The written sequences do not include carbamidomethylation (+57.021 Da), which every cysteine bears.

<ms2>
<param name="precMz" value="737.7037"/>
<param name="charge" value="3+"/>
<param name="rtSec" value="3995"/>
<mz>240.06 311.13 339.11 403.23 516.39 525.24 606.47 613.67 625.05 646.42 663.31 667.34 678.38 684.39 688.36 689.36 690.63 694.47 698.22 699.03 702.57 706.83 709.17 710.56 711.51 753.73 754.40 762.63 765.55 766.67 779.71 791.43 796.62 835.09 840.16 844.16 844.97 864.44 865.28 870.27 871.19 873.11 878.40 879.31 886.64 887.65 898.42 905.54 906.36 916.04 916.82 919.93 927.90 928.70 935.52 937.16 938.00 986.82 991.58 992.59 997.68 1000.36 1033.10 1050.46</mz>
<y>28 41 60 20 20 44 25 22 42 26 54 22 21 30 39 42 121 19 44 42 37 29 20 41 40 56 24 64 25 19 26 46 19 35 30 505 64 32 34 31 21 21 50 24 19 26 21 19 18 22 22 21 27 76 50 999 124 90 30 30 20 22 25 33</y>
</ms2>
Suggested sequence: (+27.99)-NPVWYQALTHGLNEEQRK
Conf.: high
Modifications: formylation on the N-terminus; Chemical formula: C98H147N29O30; Calculated mass: 2210.0869 Da; Mass error: +1.1 ppm; Backbone bonds with an ion: 7 of 17; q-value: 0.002; Protein's organism: Rattus norvegicus; Observed mass: 2210.089 Da
Explained peaks:
240.06  b2
311.13  a3
339.11  b3
525.24  b4
606.47  y10^2
688.36  b5
690.63  y17^3
844.16  y14^2
937.16  y15^2
986.82  y16^2
1000.36  b8
1033.10  b17^2

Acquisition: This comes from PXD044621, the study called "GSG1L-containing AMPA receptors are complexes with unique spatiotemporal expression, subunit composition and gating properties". The sample originates from Rattus norvegicus. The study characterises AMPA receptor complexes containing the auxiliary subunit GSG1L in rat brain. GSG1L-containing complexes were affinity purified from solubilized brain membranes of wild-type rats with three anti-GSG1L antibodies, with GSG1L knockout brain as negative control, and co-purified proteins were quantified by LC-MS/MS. The sample: material: brain membranes; extract: affinity purified protein complexes, in-gel tryptic digest. The peptides come from proteins digested with trypsin. Instrument for these spectra: LTQ Orbitrap Elite. Low-resolution MS/MS; allow 0.5 m/z on fragment masses.